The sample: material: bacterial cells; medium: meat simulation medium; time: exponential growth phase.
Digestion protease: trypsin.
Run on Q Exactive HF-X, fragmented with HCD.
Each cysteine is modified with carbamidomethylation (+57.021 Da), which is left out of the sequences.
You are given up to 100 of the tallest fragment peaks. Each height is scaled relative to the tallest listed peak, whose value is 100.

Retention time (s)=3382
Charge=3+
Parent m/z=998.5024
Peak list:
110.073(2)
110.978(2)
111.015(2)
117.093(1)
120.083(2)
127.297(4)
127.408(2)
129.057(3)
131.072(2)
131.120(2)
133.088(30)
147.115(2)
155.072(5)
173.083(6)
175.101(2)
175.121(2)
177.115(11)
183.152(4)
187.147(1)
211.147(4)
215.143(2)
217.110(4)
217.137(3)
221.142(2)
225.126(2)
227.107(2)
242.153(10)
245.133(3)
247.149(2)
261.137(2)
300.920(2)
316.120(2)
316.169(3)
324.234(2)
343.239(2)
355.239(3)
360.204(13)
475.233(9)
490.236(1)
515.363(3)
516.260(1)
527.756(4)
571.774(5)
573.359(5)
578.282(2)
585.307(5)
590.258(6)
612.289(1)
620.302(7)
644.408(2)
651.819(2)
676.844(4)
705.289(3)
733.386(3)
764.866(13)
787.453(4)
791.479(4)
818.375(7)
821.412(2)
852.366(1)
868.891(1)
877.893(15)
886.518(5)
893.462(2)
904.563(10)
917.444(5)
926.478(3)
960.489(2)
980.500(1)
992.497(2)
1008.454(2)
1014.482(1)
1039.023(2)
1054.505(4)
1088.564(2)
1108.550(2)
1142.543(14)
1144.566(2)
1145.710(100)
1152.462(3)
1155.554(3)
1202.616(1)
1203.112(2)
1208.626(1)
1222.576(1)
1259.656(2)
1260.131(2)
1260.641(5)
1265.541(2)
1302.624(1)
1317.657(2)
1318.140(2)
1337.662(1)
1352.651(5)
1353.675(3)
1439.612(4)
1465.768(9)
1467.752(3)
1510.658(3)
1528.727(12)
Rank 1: DAEIRPGSMGQPLLPEFTHVIDDN(deam)GQR [99%]
PTMs: deamidation on N24
Chemical formula: C128H201N37O44S
Calculated monoisotopic mass: 2992.4349 Da
Mass error: +16.9 ppm
Intensity explained: 35%
Bonds covered: 17 of 26
Observed mass: 2992.485 Da
Order taken from the database: D1-E3, I4-R5, P6-G10, P15-E16, G25-Q26
Ions assigned: {"imm. H": 110.073, "imm. F": 120.083, "y1": 175.121, "b3": 316.120, "int PLL": 324.234, "y3": 360.204, "y4": 475.233, "y9++": 527.756, "b11++": 571.774, "y10++": 578.282, "b5": 585.307, "y5": 590.258, "int PEFTH": 612.289, "b12++": 620.302, "y11++": 651.819, "b13++": 676.844, "y6": 705.289, "b14++": 733.386, "y13++": 764.866, "y7": 818.375, "y14++": 821.412, "y24+++": 893.462, "y8": 917.444, "y16++": 926.478, "parent-H2O+++": 992.497, "b10": 1014.482, "b19++": 1039.023, "y9": 1054.505, "b20++": 1088.564, "b11": 1142.543, "y10": 1155.554, "b22++": 1202.616, "b22++ iso1": 1203.112, "b12-NH3": 1222.576, "b23++": 1260.131, "b23++ iso1": 1260.641, "y11": 1302.624, "b24++": 1317.657, "b14": 1465.768, "y13": 1528.727}